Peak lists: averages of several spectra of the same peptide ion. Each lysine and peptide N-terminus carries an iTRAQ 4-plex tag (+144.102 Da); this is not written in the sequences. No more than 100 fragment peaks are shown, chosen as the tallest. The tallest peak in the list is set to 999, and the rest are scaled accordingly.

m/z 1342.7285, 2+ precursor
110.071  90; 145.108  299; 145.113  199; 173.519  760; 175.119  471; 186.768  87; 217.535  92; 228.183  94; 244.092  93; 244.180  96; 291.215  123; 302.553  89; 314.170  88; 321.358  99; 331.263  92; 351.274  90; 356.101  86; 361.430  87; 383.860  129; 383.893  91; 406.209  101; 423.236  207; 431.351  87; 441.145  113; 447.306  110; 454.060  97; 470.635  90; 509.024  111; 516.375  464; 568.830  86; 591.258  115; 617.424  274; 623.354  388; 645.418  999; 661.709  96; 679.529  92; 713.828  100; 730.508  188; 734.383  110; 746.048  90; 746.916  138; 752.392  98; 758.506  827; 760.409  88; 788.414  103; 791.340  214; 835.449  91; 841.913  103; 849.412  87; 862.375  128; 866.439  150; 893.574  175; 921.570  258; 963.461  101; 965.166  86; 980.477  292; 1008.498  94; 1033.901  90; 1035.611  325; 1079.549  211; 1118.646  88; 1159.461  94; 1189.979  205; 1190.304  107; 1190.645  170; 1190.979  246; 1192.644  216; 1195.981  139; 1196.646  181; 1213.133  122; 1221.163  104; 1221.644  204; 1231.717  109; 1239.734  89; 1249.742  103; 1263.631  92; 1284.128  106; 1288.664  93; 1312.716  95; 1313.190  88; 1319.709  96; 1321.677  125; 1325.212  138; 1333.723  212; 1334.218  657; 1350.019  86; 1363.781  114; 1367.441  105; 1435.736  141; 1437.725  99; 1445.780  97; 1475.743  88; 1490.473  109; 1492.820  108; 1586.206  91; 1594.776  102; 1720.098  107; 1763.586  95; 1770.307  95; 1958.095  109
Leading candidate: VKELYNTLNELVNNESITFR [confident, 99%]
Calculated mass: 2683.4425 Da; Explained intensity: 51%; Backbone bonds with an ion: 16 of 19
Peak annotations: 145.108: cleaved tag, 175.119: y1, 244.092: internal-NE, 244.180: b1, 406.209: y3-NH3, 423.236: y3, 516.375: b2, 617.424: a3, 623.354: y5, 645.418: b3, 730.508: a4, 734.383: y6-H2O, 746.916: b10++, 752.392: y6, 758.506: b4, 849.412: y7-NH3, 866.439: y7, 893.574: a5, 921.570: b5, 963.461: y8-NH3, 980.477: y8, 1035.611: b6, 1079.549: y9, 1118.646: b7-H2O, 1192.644: y10, 1231.717: b8-H2O, 1249.742: b8, 1321.677: y11, 1333.723: p-H2O++, 1334.218: p-NH3++, 1363.781: b9, 1435.736: y12, 1492.820: b10

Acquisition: Source species: Plasmodium falciparum. The fragments were produced by HCD.